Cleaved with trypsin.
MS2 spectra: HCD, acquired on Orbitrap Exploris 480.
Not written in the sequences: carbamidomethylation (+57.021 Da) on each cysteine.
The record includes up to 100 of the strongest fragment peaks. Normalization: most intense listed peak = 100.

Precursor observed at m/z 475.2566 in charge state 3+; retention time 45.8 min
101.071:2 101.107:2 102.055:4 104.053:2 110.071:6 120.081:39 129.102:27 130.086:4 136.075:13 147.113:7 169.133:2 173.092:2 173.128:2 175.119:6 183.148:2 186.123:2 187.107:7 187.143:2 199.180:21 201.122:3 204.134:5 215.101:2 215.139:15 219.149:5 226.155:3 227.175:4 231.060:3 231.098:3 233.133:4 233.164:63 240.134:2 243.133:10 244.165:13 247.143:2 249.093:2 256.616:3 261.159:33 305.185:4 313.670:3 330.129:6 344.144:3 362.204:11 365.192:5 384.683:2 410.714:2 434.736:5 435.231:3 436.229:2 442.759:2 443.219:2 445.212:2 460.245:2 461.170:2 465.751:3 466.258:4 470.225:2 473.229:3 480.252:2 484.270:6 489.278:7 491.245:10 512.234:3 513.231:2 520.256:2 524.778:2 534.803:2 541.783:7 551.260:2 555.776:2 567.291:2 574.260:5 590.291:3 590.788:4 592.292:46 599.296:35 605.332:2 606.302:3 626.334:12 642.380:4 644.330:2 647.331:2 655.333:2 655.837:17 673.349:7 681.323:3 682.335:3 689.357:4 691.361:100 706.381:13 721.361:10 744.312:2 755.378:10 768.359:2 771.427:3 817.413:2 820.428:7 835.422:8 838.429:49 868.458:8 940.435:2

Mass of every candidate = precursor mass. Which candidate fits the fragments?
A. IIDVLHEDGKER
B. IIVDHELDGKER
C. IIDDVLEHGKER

Best fit: C
Matched fragment ions of the b and y series: 6 for A, 5 for B and 12 for C.

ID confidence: 99%
Ion assignments:
- y1, 175.119
- y4, 489.278
- y5, 626.334
- y5(2+), 313.670
- y6, 755.378
- y7, 868.458
- y7(2+), 434.736
- y8(2+), 484.270
- y9(2+), 541.783
- y10(2+), 599.296
- y11(2+), 655.837
- b2, 227.175
- y10-18(2+), 590.291
- y10-17(2+), 590.788
- a2, 199.180
- K immonium, 101.107
- E immonium, 102.055
- H immonium, 110.071